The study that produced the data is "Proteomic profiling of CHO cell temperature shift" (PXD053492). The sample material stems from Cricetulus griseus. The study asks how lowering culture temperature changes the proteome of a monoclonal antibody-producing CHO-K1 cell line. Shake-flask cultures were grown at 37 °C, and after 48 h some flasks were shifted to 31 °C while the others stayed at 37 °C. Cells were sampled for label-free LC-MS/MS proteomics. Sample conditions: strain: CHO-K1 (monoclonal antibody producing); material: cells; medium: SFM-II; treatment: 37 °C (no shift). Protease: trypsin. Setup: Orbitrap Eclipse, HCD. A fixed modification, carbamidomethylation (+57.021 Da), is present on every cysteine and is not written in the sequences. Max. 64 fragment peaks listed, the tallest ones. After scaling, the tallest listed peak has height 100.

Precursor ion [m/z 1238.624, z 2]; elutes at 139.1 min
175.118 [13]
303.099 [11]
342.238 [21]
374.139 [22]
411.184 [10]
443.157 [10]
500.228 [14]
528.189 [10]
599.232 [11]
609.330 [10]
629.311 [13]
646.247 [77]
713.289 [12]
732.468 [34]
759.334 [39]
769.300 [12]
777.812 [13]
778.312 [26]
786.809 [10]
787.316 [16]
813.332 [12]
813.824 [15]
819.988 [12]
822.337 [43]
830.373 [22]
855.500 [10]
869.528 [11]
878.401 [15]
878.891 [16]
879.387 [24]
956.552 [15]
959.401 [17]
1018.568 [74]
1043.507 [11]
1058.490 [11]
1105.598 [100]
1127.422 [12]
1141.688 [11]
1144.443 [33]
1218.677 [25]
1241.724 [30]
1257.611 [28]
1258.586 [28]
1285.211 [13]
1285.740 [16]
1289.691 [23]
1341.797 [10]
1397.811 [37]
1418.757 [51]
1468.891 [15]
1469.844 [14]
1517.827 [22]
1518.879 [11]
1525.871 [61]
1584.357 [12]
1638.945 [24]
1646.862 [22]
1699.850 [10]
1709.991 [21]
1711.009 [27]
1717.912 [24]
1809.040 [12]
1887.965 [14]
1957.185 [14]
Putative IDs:
- [Acetyl]-MEASQGLAEVEALSPQLAASYLR (prob. 99%)
PTMs: acetylation on the N-terminus | Theoretical neutral mass: 2475.2315 Da | Bond coverage: 12 of 22 | Taxon: Cricetulus griseus | Residues the ladder does not order: M1-E2, S4-G6, E11-A12, P15-A18, A19-L22
Marked peaks: 175.118 [y1] | 303.099 [b2] | 374.139 [b3] | 443.157 [b4-18] | 609.330 [y5] | 646.247 [b6] | 759.334 [b7] | 813.332 [b8-17] | 830.373 [b8] | 959.401 [b9] | 1018.568 [y9] | 1058.490 [b10] | 1105.598 [y10] | 1218.677 [y11] | 1418.757 [y13] | 1517.827 [y14] | 1646.862 [y15] | 1717.912 [y16]